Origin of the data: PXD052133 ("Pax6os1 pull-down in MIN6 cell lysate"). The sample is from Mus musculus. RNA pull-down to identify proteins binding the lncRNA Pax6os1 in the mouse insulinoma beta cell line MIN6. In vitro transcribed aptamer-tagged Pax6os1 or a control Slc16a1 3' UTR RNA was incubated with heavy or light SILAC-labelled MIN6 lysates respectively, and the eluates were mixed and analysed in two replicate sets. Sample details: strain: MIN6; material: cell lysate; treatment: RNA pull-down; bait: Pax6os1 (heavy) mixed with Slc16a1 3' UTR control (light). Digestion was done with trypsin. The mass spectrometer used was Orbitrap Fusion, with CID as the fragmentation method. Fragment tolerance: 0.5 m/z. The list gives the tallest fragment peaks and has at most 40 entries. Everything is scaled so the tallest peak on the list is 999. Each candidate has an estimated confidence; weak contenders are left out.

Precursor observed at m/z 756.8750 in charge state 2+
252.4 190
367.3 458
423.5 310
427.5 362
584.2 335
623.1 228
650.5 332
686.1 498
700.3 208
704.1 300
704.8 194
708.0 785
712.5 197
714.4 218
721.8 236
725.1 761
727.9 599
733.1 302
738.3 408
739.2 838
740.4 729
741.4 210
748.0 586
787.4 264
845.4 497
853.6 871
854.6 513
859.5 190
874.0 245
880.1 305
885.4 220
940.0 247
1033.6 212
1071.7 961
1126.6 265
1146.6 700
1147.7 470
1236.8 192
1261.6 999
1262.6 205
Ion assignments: 252.4 [y(2)+ +PK(+8)]; 367.3 [y(3)+ +D]; 700.3 [y(6)+ +YGL]; 1071.7 [y(9)+ +NQE]; 650.5 [y(11)++ +EV]; 686.1 [y(12)++ +A]; 721.8 [y(13)++ +A]; 1033.6 [b(10)+]; 1146.6 [b(11)+ +L]; 1261.6 [b(12)+ +D]; 712.5 [y(13)-H2O++]; 748.0 [parent-H2O++]; 1147.7 [b(11)+ isotope]; 1262.6 [b(12)+ isotope]
Sequence: AAAEVNQEYGLDPK(+8)
ID confidence: almost certain, 99%
Could also be: nothing close
PTMs: a heavy SILAC label on K14 | Mass error: +0.5 ppm | Matched intensity: 38% | Source protein: Fumarate hydratase, mitochondrial (Fh, P97807) | Organism: Mus musculus | Measured neutral mass: 1511.735 Da